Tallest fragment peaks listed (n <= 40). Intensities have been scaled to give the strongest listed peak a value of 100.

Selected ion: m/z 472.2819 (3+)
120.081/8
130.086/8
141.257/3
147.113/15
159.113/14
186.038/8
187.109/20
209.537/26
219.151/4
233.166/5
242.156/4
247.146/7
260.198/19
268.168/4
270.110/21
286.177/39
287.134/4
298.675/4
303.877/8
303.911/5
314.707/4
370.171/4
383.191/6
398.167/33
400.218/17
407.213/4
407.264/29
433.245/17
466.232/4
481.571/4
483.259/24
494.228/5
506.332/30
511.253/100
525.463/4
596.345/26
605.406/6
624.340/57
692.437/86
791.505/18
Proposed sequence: IPGDQIVSVVFIK (confidence 99%)
Molecular formula: C67H111N15O18
Intensity explained: 85%
Bonds covered: 10 of 12
Source protein: Basement membrane-specific heparan sulfate proteoglycan core protein (Hspg2, Q05793)
Protein positions: 126-138
Measured neutral mass: 1413.824 Da
Order not fixed by the main ion series: I1-G3
Ion assignments:
* 147.113 = y1
* 260.198 = y2
* 407.264 = y3
* 506.332 = y4
* 605.406 = y5
* 692.437 = y6
* 791.505 = y7
* 268.168 = b3
* 383.191 = b4
* 511.253 = b5
* 624.340 = b6
* 130.086 = y1-NH3
* 494.228 = b5-NH3
* 483.259 = a5
* 596.345 = a6
* 159.113 = int(VS-CO)
* 187.109 = int(VS)
* 219.151 = int(VF-CO)
* 247.146 = int(VF)
* 270.110 = int(PGD)
* 286.177 = int(VSV)
* 398.167 = int(PGDQ)
* 433.245 = int(SVVF)
* 120.081 = imm F

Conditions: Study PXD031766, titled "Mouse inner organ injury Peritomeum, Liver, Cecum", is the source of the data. The sample is from Mus musculus. Sample details: strain: C57BL/6J; genotype: wild type; material: peritoneum; site: distant wound; treatment: surface matrix labeling with NHS-biotin and distant injury; time: 24 hours post injury; extract: streptavidin pulldown of biotin-labeled matrix. For digestion, trypsin was used. Instrument: Q Exactive HF, HCD.